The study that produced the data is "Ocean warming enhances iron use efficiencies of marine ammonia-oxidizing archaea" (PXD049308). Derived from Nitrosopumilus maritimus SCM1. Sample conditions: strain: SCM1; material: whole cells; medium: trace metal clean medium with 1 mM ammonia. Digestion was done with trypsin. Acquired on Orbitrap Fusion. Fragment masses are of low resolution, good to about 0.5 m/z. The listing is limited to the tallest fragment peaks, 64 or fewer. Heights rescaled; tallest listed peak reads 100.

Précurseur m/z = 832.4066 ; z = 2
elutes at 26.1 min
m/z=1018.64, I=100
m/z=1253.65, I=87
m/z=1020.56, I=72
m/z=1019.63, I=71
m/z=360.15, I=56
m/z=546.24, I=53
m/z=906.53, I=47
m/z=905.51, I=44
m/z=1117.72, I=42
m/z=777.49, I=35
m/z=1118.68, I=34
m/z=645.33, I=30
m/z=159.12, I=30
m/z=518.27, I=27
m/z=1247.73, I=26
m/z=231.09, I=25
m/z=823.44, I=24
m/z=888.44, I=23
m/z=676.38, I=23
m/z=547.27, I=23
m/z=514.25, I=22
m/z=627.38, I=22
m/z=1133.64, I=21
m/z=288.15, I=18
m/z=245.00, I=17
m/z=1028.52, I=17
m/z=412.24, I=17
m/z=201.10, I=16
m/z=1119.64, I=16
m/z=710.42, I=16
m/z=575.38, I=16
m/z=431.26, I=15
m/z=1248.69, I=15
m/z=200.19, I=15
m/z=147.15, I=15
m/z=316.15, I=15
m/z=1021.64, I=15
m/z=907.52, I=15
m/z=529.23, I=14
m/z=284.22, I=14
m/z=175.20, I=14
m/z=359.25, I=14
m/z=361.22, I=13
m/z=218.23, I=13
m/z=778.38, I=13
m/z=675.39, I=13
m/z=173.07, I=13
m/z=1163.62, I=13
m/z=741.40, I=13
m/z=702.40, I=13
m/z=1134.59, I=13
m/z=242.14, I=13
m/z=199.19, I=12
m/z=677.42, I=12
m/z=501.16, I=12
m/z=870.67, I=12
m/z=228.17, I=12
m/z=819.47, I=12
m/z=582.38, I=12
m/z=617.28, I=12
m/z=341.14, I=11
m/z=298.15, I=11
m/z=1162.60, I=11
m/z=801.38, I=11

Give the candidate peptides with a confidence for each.
TADENLNSETESLLK (confidence 0.99)

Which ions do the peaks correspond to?
- 147.15: y1
- 819.47: y7
- 906.53: y8
- 1020.56: y9
- 1133.64: y10
- 1247.73: y11
- 173.07: b2
- 288.15: b3
- 242.14: y2-18
- 514.25: b5-17
- 627.38: b6-17
- 741.40: b7-17
- 823.44: prec-18(2+)
- 907.52: y8+i
- 1021.64: y9+i
- 1134.59: y10+i
- 1248.69: y11+i

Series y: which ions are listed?
y1, y7, y8, y9, y10 and y11.

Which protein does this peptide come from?
YkgJ family cysteine cluster protein (Nmar_0525, A9A208), residues 137 to 151.

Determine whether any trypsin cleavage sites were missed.
Missed cleavages: none.